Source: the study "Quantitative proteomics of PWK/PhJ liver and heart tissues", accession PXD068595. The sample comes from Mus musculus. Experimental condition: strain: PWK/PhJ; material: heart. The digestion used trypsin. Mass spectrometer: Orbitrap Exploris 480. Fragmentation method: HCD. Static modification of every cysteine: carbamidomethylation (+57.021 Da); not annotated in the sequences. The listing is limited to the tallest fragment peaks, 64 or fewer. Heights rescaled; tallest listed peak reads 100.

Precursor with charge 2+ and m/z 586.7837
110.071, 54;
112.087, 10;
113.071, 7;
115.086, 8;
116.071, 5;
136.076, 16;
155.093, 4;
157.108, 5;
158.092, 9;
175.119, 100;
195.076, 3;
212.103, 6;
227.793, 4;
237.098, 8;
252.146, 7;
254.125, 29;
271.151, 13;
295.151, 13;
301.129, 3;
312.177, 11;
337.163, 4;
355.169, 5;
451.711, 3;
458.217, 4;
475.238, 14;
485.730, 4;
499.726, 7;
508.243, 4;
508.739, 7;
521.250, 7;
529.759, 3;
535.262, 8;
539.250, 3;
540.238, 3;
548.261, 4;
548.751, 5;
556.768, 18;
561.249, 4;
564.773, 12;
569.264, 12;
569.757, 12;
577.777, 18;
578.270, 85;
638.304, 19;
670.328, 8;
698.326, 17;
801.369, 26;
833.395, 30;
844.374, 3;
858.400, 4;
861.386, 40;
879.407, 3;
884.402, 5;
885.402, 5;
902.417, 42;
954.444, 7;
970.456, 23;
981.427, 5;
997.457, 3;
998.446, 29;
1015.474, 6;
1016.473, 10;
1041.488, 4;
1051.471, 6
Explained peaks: 175.119 [y1 +R]; 312.177 [y2 +H]; 475.238 [y3 +Y]; 638.304 [y4 +Y]; 801.369 [y5 +Y]; 902.417 [y6 +T]; 451.711 [y6^2]; 529.759 [y7^2 +R]; 271.151 [b2 +NR]; 535.262 [b4 +TY]; 698.326 [b5 +Y]; 861.386 [b6 +Y]; 998.446 [b7 +H]; 499.726 [b7^2]; 157.108 [y1-H2O]; 158.092 [y1-NH3]; 295.151 [y2-NH3]; 458.217 [y3-NH3]; 884.402 [y6-H2O]; 1041.488 [y7-NH3]; 521.250 [y7-NH3^2]; 254.125 [b2-NH3]; 355.169 [b3-NH3]; 981.427 [b7-NH3]; 670.328 [a5]; 833.395 [a6]; 970.456 [a7]; 577.777 [prec-H2O^2]; 578.270 [prec-NH3^2]; 301.129 [int(YH)]; 110.071 [imm(H)]; 112.087 [imm(R-NH3)]; 136.076 [imm(Y)]; 885.402 [y6-H2O 13C]
Putative peptide: NRTYYYHR 0.99
Modifications: none
From protein: NADH dehydrogenase [ubiquinone] 1 beta subcomplex subunit 10 (Ndufb10, Q9DCS9)
Position in protein: 59-66
Species: Mus musculus